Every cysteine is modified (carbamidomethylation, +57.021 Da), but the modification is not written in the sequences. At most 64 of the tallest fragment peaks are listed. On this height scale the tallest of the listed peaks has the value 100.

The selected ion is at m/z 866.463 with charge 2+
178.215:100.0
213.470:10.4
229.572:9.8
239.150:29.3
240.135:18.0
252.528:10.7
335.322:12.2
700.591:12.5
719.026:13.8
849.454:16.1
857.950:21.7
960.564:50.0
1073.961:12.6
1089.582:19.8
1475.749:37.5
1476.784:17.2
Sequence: QKWEAEPVYVQRAK
Assignment confidence: 0.60
Labelled peaks:
960.56	y(8)
1475.75	y(12)
239.15	b(2)-18
240.14	b(2)-17
857.95	p-17^2

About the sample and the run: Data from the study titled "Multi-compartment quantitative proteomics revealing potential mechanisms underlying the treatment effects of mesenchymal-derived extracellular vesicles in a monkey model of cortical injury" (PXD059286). Species sampled: Macaca mulatta. Sample conditions: material: depleted plasma; health: cortical injury of primary motor cortex; time: 14 days after injury (before second infusion). Cleavage enzyme: trypsin. Spectra from Orbitrap Fusion Lumos, fragmentation method HCD.